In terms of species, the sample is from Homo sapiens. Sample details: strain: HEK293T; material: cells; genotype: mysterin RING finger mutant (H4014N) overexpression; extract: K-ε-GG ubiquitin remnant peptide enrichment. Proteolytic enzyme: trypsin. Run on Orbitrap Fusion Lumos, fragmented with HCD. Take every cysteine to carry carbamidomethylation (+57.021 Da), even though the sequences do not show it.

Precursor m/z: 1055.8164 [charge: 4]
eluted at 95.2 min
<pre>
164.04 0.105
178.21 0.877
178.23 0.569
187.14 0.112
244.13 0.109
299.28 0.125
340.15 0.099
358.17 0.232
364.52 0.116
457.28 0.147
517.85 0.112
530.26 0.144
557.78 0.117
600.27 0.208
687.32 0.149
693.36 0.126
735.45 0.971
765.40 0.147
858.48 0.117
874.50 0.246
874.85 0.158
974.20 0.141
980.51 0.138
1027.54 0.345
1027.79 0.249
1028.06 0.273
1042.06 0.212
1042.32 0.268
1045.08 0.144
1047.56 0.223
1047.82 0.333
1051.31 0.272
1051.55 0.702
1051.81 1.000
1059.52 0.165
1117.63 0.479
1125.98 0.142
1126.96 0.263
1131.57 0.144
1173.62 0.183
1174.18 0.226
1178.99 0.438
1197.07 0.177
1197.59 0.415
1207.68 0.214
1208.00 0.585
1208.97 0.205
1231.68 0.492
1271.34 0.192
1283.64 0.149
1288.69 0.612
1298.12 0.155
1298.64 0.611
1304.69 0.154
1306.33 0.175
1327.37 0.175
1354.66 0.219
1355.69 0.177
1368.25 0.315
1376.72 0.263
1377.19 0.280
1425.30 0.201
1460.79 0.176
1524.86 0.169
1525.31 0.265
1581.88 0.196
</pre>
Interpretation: K(gg)DGNASGTTLLEALDCILPPTRPTDKPLRLPLQDVYK
Certainty: 0.90
Modifications: a diglycine remnant of ubiquitin on K1
Formula: C185H307N51O59S
Calculated monoisotopic mass: 4219.2311 Da
Precursor mass error: +1.3 ppm
Explained intensity: 33%
Bond coverage: 11 of 36
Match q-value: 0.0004
Ion assignments:
1051.81	parent-NH3^4 isotope
735.45	y12^2
1051.55	parent-NH3^4
1117.63	y19^2
1368.25	y23^2
1051.31	parent-H2O^4
358.17	b2
1174.18	y20^2
1354.66	b13-H2O
1207.68	y32^3
600.27	b5
1271.34	b34^3
1524.86	y26^2
1059.52	b10
1283.64	b12-H2O
687.32	b6
530.26	b10^2
1125.98	y29^3